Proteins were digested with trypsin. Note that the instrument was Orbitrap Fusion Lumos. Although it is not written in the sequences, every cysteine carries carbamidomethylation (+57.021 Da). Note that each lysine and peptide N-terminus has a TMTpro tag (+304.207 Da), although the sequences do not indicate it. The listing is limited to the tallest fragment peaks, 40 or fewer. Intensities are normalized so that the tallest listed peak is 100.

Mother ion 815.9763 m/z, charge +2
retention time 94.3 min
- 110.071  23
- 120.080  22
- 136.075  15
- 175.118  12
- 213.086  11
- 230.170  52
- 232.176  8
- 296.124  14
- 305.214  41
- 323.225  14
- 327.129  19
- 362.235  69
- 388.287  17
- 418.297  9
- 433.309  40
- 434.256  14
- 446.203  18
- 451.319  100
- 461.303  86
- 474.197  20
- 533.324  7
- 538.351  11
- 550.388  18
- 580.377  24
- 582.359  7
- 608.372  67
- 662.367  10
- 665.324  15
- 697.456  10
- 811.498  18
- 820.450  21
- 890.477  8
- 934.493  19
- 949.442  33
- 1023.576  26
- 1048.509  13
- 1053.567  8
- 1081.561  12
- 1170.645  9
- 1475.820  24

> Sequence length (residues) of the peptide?
The peptide is 9 residues long.

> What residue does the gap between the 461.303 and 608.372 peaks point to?
Here the gap is 147.069, a match for phenylalanine (F) with its residue mass of 147.068.

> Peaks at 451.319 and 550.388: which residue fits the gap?
Gap of 99.069 observed, consistent with residue mass 99.068 for valine (V).

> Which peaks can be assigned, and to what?
451.319 is y1 +K, 550.388 is y2 +V, 697.456 is y3 +F, 811.498 is y4 +N, 1023.576 is y6 +PD, 1170.645 is y7 +F, 362.235 is b1 +G, 461.303 is b2 +V, 608.372 is b3 +F, 820.450 is b5 +PD, 934.493 is b6 +N, 1081.561 is b7 +F, 433.309 is a2, 580.377 is a3, 1053.567 is a7, 213.086 is int(PD), 327.129 is int(PDN), 474.197 is int(FPDN), 120.080 is imm F, 305.214 is tag ion

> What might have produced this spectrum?
GVFPDNFVK, 99%

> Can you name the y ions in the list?
y1, y2, y3, y4, y6 and y7.

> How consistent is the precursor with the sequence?
By calculation the m/z is 815.9761, which means an error of +0.3 ppm.

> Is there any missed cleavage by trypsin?
Zero.